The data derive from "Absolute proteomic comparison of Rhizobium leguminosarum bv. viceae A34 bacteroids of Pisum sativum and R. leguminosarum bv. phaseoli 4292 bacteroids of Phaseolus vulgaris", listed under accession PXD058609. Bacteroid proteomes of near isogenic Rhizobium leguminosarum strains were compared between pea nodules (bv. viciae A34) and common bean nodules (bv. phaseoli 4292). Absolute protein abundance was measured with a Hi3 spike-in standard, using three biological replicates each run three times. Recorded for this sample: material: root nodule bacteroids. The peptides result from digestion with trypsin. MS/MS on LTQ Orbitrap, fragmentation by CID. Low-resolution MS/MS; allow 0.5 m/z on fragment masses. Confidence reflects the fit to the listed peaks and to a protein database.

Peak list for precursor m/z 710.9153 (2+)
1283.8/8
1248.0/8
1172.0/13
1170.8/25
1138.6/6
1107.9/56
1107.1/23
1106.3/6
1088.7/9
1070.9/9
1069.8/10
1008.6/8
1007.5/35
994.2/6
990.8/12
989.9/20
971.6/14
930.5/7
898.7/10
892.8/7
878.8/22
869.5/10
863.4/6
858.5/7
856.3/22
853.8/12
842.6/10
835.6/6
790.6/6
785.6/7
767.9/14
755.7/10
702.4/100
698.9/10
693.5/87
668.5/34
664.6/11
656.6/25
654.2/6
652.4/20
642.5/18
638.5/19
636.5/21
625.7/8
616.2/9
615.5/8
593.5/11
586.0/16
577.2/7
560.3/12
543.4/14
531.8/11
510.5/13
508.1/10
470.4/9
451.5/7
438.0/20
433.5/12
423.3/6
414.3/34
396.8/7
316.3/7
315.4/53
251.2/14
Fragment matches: {"251.2": "b2", "315.4": "y3", "414.3": "y4", "423.3": "a4", "433.5": "b4-H2O", "451.5": "b4", "543.4": "y5", "577.2": "y11-H2O 2+", "586.0": "y11 2+", "636.5": "b6", "642.5": "y12 2+", "656.6": "y6", "702.4": "precursor-H2O 2+", "785.6": "y7", "878.8": "b8", "1007.5": "b9", "1008.6": "b9 iso1", "1069.8": "y10", "1088.7": "b10-H2O", "1170.8": "y11", "1283.8": "y12"}
Assignment: HLTVGKEIEVPAK (confidence 99%)
Mods: none; Formula: C64H109N17O19; Theoretical neutral mass: 1419.8086 Da; Precursor error: +5.3 ppm; Intensity explained: 43%; Backbone bonds with an ion: 9 of 12; Observed mass: 1419.816 Da